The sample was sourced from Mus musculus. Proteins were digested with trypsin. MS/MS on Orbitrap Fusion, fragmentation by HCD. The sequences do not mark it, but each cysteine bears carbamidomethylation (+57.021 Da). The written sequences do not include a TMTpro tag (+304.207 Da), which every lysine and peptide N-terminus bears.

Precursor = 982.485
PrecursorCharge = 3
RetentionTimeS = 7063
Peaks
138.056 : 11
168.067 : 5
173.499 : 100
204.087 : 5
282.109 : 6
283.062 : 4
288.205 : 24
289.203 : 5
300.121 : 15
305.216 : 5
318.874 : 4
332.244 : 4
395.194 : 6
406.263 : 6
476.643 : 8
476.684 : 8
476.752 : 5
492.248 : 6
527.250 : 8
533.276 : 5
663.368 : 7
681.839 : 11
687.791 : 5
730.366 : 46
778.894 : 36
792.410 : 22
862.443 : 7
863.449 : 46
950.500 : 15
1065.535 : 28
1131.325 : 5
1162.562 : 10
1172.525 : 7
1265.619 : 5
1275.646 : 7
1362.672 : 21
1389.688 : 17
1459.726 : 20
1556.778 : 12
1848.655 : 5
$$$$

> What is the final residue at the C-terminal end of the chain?
The residue is arginine (R).

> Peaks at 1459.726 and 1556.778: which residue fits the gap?
A gap of 97.052 fits proline (P), residue mass 97.053.

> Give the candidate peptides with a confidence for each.
TQEEAPSDLNPPPAEPEEHLGDLR
Estimated confidence: near certain

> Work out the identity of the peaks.
y2 at 288.21 | y9 at 1065.54 | y9²⁺ at 533.28 | y11 at 1265.62 | y12 at 1362.67 | y12²⁺ at 681.84 | y13 at 1459.73 | y13²⁺ at 730.37 | y14 at 1556.78 | y14²⁺ at 778.89 | b1 at 406.26 | b3 at 663.37 | b4 at 792.41 | b5 at 863.45 | b8 at 1162.56 | b9 at 1275.65 | b10 at 1389.69 | internal PSD-H2O at 282.11 | internal PSD at 300.12 | internal PPAE at 395.19 | internal PPPAE at 492.25 | internal PSDLN at 527.25 | intact tag at 305.22